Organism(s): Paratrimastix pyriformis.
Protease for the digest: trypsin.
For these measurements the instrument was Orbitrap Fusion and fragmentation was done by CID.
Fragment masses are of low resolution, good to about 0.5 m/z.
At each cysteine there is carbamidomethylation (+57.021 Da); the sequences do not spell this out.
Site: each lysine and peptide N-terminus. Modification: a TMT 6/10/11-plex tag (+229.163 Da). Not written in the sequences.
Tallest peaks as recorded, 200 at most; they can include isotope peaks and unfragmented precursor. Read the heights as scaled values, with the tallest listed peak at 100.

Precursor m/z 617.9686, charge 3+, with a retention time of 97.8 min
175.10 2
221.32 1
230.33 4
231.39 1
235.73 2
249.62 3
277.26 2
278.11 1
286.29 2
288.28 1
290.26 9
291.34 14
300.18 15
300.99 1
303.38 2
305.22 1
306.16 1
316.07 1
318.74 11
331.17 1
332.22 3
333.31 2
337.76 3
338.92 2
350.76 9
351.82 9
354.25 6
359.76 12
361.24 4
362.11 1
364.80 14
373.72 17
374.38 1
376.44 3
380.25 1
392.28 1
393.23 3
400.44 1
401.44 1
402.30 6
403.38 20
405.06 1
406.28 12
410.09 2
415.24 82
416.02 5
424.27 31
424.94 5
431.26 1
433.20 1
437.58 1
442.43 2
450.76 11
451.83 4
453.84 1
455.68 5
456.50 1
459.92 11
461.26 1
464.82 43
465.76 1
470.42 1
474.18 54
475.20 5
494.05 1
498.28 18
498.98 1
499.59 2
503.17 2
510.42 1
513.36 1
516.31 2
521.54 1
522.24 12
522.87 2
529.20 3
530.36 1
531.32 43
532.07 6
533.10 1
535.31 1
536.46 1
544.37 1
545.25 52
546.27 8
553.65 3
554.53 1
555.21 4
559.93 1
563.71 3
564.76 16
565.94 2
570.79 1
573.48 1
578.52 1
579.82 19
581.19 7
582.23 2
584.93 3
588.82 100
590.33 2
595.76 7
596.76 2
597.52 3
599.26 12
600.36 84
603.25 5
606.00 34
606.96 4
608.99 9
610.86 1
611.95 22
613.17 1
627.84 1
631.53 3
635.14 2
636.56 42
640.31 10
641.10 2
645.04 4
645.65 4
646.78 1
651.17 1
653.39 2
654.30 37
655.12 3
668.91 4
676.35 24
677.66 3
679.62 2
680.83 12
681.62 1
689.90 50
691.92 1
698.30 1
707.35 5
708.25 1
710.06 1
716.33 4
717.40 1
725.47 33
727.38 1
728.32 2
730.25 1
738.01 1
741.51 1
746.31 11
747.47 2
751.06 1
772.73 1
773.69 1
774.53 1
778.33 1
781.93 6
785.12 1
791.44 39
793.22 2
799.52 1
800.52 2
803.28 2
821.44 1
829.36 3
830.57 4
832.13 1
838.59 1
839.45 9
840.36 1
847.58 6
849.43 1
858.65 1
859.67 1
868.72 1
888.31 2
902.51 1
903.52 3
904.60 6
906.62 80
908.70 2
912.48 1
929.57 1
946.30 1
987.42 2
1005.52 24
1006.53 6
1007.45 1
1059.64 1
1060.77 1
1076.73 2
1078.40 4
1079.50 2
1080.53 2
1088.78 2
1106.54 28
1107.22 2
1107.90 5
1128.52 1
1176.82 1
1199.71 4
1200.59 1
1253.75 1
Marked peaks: 290.26 (y2), 403.38 (y3), 474.18 (y4), 545.25 (y5), 676.35 (y6), 791.44 (y7), 906.62 (y8), 1005.52 (y9), 1106.54 (y10), 361.24 (b1), 498.28 (b2), 599.26 (b3), 300.18 (b3++), 373.72 (b4++), 847.58 (b5), 424.27 (b5++), 531.32 (b7++), 588.82 (b8++), 654.30 (b9++), 689.90 (b10++), 725.47 (b11++), 781.93 (b12++), 839.45 (b13++), 522.24 (b7-H2O++), 579.82 (b8-H2O++), 680.83 (b10-H2O++), 746.31 (b4 or y13++), 611.95 (p-H2O+++), 362.11 (b1 isotope), 475.20 (y4 isotope), 546.27 (y5 isotope), 1006.53 (y9 isotope)
Leading candidate: MHTFTVDDMAAIDR, 0.99
Modified residues: only the fixed ones | Formula: C76[13C]4H127N20[15N]O25S2 | Theoretical neutral mass: 1850.8858 Da | Mass error: -1.0 ppm | Explained intensity: 52% | Observed mass: 1850.884 Da | Termini: one end was not made by the enzyme | Order not fixed by the main ion series: none